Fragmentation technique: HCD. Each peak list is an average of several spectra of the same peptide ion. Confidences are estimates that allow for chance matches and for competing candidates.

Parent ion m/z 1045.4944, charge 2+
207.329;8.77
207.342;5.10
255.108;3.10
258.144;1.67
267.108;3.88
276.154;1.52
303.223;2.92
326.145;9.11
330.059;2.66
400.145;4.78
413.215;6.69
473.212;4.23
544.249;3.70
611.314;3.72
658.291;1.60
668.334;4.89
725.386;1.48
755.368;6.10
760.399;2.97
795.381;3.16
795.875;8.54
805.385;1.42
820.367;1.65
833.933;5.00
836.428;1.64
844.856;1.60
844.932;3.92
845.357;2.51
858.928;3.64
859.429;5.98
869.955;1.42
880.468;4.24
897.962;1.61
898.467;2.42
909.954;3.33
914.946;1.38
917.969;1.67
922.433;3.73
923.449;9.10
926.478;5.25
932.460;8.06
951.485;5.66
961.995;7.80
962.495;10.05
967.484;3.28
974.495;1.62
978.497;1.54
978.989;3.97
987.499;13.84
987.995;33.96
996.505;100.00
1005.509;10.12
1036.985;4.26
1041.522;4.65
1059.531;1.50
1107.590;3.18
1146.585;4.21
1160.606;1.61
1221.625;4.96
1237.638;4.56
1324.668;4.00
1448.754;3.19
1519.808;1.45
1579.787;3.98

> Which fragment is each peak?
| m/z | ion |
|---|---|
| 276.15 | y(2) +EK |
| 413.22 | y(3) +H |
| 611.31 | y(5) +PT |
| 668.33 | y(6) +G |
| 755.37 | y(7) +S |
| 951.49 | y(9) +PV |
| 1107.59 | y(10) +R |
| 1221.63 | y(11) +N |
| 1448.75 | y(13) +NI |
| 1519.81 | y(14) +A |
| 760.40 | y(14)++ |
| 833.93 | y(15)++ +F |
| 897.96 | y(17)++ +GA |
| 926.48 | y(18)++ +G |
| 962.00 | y(19)++ +A |
| 258.14 | y(2)-H2O |
| 836.43 | y(8)-H2O |
| 917.97 | y(18)-NH3++ |
| 255.11 | b(4)-H3PO4 |
| 326.15 | b(5)-H3PO4 |
| 473.21 | b(6)-H3PO4 |
| 544.25 | b(7)-H3PO4 |
| 658.29 | b(8)-H3PO4 |
| 1041.52 | b(11)-H3PO4 |
| 1237.64 | b(13)-H3PO4 |
| 1324.67 | b(14)-H3PO4 |
| 1579.79 | b(17)-H3PO4 |
| 858.93 | b(18)-H3PO4++ |
| 923.45 | b(19)-H3PO4++ |
| 996.51 | precursor-H3PO4++ |
| 1036.99 | precursor-NH3++ |
| 267.11 | int. HE |
| 859.43 | b(18)-H3PO4++ isotope |
| 898.47 | y(17)++ isotope |
| 962.50 | y(19)++ isotope |

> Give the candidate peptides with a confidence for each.
- S[Phospho]AGGAFANINRPVSGPTHEK [99%]

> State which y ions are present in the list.
y2, y3, y5, y6, y7, y9, y10, y11, y13, y14, y15, y17, y18 and y19.